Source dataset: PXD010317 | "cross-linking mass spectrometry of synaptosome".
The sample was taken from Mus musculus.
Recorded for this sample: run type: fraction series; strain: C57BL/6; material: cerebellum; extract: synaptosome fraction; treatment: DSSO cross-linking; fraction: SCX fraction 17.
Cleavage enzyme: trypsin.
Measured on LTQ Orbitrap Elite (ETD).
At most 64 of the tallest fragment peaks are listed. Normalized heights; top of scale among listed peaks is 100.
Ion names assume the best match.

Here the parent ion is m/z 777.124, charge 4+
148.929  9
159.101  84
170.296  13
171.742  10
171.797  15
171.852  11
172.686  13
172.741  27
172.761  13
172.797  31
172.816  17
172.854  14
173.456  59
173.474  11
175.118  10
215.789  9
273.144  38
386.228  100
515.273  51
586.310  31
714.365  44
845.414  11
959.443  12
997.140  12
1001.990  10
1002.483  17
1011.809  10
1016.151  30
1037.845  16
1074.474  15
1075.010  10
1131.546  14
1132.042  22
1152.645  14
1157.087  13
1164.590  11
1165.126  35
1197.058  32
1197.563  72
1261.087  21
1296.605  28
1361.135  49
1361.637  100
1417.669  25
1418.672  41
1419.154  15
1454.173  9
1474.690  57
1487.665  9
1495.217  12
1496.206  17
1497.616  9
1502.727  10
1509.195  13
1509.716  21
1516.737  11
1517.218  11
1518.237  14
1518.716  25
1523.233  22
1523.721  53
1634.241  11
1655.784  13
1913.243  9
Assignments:
175.118  y1 +R
159.101  z1 +R
273.144  z2 +N
386.228  z3 +L
515.273  z4 +E
586.310  z5 +A
714.365  z6 +Q
845.414  z7 +M
959.443  z8 +N
1074.474  z9 +D
1131.546  c19²⁺
1197.058  c20²⁺ +M
1261.087  c21²⁺ +Q
1296.605  c22²⁺ +A
1361.135  c23²⁺ +E
1417.669  c24²⁺ +L
1474.690  c25²⁺ +N
1132.042  c19²⁺ isotope
1197.563  c20²⁺ isotope
1361.637  c23²⁺ isotope
First choice: TQMLDQEELLASTRRDQDNMQAELNR
Probability correct: 0.90
Chemical formula: C124H209N41O48S2
Explained intensity: 52%
Protein match: Kinesin-1 heavy chain (Kif5b, Q61768)
Residues: 451-476
Neutral mass: 3104.467 Da
Order not shown by the fragments: T1-Q17